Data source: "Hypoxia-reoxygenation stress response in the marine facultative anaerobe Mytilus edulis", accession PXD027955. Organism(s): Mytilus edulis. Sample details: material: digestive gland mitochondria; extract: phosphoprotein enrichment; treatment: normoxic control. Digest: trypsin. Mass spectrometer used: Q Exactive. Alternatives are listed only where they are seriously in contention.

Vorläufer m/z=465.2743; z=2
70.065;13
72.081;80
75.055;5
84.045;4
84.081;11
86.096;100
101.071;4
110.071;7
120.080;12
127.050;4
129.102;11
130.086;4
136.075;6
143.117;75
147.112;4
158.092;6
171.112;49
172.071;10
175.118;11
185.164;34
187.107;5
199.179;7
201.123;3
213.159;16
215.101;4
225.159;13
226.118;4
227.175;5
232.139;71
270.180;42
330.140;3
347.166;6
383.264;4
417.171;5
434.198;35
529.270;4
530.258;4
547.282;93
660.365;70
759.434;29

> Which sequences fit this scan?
{"GIVILSDGR": "almost certain, 99%"}

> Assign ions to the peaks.
| m/z | ion |
|---|---|
| 175.12 | y1 +R |
| 232.14 | y2 +G |
| 347.17 | y3 +D |
| 434.20 | y4 +S |
| 547.28 | y5 +L |
| 660.37 | y6 +I |
| 759.43 | y7 +V |
| 171.11 | b2 +GI |
| 270.18 | b3 +V |
| 383.26 | b4 +I |
| 158.09 | y1-NH3 |
| 330.14 | y3-NH3 |
| 417.17 | y4-NH3 |
| 529.27 | y5-H2O |
| 530.26 | y5-NH3 |
| 143.12 | a2 |
| 185.16 | internal IV-CO |
| 199.18 | internal IL-CO |
| 201.12 | internal LS |
| 213.16 | internal IV |
| 227.18 | internal IL |
| 72.08 | imm. V |
| 86.10 | imm. L/I |

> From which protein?
B box-type domain-containing protein (MEDL_58965, A0A8S3UWK2), residues 216 to 224.

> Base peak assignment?
It is imm. L/I at m/z 86.096: the immonium ion of leucine or isoleucine.

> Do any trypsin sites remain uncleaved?
None were missed.